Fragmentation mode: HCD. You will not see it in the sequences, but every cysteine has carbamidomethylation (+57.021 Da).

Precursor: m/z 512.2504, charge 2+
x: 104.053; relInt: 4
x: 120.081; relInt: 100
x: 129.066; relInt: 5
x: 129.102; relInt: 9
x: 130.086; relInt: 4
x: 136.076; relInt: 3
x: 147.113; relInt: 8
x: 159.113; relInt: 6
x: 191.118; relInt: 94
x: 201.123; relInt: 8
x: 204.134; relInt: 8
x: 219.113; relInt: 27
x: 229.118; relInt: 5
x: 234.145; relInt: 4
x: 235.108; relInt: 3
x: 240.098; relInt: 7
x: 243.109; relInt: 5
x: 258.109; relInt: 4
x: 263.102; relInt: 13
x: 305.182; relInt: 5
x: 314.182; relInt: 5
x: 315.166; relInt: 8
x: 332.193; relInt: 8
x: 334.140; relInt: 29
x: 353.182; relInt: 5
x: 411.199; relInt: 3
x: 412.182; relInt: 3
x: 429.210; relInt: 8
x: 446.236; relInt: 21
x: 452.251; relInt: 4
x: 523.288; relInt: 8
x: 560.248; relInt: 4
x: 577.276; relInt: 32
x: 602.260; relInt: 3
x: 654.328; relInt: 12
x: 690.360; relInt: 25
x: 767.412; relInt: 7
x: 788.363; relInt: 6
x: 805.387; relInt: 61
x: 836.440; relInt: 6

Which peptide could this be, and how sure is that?
* AFDLMNQGK [0.99]

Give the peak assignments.
104.05 [immonium M]; 120.08 [immonium F]; 129.10 [y1-H2O+]; 130.09 [y1-NH3+]; 147.11 [y1+]; 191.12 [a2+]; 201.12 [int DL-CO]; 204.13 [y2+]; 219.11 [b2+]; 229.12 [int DL]; 235.11 [int FD-CO]; 243.11 [int NQ]; 263.10 [int FD]; 314.18 [y3-H2O+]; 315.17 [y3-NH3+]; 332.19 [y3+]; 334.14 [b3+]; 429.21 [b4-H2O+]; 446.24 [y4+]; 560.25 [b5-H2O+]; 577.28 [y5+]; 690.36 [y6+]; 788.36 [y7-NH3+]; 805.39 [y7+]

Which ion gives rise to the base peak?
The peak at m/z 120.081 comes from immonium F, that is, the immonium ion of phenylalanine.

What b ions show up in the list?
b2 and b3.